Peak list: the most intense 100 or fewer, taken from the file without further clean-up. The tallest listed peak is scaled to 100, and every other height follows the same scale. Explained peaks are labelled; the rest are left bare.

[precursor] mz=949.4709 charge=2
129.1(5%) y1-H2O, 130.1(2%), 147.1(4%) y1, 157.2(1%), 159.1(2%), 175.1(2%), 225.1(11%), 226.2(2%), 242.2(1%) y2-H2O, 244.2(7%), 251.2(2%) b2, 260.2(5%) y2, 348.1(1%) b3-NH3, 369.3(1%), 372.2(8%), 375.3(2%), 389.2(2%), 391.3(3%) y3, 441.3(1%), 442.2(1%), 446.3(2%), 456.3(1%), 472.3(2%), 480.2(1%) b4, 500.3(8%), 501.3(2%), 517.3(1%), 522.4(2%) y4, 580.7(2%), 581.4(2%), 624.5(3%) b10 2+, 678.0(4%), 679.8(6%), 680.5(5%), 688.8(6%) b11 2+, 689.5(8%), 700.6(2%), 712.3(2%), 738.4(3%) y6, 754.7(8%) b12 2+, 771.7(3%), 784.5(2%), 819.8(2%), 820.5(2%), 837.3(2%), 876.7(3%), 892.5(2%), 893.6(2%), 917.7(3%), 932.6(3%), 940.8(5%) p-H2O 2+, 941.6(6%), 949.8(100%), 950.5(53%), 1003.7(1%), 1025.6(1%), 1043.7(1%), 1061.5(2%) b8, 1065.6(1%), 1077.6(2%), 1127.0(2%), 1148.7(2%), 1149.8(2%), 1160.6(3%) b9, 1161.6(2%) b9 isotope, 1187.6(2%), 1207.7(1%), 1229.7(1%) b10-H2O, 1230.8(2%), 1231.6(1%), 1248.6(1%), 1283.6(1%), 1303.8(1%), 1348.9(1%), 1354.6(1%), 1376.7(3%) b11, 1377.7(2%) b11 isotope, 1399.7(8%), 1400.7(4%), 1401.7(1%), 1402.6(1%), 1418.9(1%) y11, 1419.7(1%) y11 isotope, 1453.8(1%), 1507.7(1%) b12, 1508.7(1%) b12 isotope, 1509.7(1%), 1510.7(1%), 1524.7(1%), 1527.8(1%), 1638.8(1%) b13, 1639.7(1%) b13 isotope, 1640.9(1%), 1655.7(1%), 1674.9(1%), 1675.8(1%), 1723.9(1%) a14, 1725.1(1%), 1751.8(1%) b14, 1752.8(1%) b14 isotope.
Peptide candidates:
- LHNDRVYYVSEMMLK [high]
Bonds covered: 9 of 14; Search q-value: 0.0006; Source protein: 60S ribosome subunit biogenesis protein NIP7 homolog (Nip7, Q9CXK8); Residues: 39-53; Species: Mus musculus; Neutral mass: 1896.927 Da

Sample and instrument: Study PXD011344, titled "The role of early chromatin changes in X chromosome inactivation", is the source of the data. The sample was obtained from Mus musculus. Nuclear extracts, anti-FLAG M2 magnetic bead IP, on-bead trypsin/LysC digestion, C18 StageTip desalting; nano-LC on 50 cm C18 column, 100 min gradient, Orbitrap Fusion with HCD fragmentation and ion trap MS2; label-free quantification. Recorded for this sample: strain: TX1072 female embryonic stem cell line or derived clone; material: embryonic stem cell nuclear extract; extract: anti-FLAG immunoprecipitation, on-bead digest. The proteins had been digested by trypsin. Instrument = Orbitrap Fusion; fragmentation = HCD. The fragment scans are low resolution (about ±0.5 m/z).